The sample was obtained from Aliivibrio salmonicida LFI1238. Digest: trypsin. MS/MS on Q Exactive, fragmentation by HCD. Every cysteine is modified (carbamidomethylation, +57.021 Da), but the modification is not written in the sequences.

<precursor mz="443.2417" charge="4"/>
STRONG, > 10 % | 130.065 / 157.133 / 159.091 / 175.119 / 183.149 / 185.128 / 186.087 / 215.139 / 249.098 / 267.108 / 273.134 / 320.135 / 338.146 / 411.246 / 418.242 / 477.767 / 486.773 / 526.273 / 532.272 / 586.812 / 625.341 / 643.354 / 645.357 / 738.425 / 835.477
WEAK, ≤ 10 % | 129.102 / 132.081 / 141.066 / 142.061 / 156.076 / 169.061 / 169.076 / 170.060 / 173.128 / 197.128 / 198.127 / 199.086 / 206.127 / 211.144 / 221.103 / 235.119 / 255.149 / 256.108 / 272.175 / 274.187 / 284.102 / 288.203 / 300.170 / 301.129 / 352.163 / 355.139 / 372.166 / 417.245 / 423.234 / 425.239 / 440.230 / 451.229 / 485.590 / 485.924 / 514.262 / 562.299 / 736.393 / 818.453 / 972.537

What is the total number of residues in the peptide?
15 residues in total.

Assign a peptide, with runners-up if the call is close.
IANWLAEHPLVDHVR (0.99)

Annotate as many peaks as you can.
157.13 (a2+), 159.09 (Imm-W), 175.12 (y1+), 183.15 (internal-PL-CO), 185.13 (b2+), 186.09 (internal-AN), 206.13 (y3++), 211.14 (internal-PL), 235.12 (internal-HP), 249.10 (internal-EH-H2O), 267.11 (internal-EH), 272.18 (internal-WL-CO), 273.13 (internal-NW-CO), 274.19 (y2+), 300.17 (internal-WL), 301.13 (internal-NW), 320.14 (internal-AEH-H2O), 338.15 (internal-AEH), 352.16 (internal-VDH), 372.17 (internal-ANW), 411.25 (y3+), 418.24 (y7++), 425.24 (internal-PLVD), 451.23 (internal-LAEH), 477.77 (y8-H2O++), 486.77 (y8++), 526.27 (y4+), 562.30 (internal-PLVDH), 586.81 (y10++), 625.34 (y5+), 643.35 (y11++), 736.39 (y12++), 738.43 (y6+), 818.45 (y7-NH3+), 835.48 (y7+), 972.54 (y8+)

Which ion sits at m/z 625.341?
m/z 625.341 represents y5+, namely the last 5 residues (VDHVR), charge 1+.

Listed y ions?
y1, y2, y3, y4, y5, y6, y7, y8, y10, y11 and y12.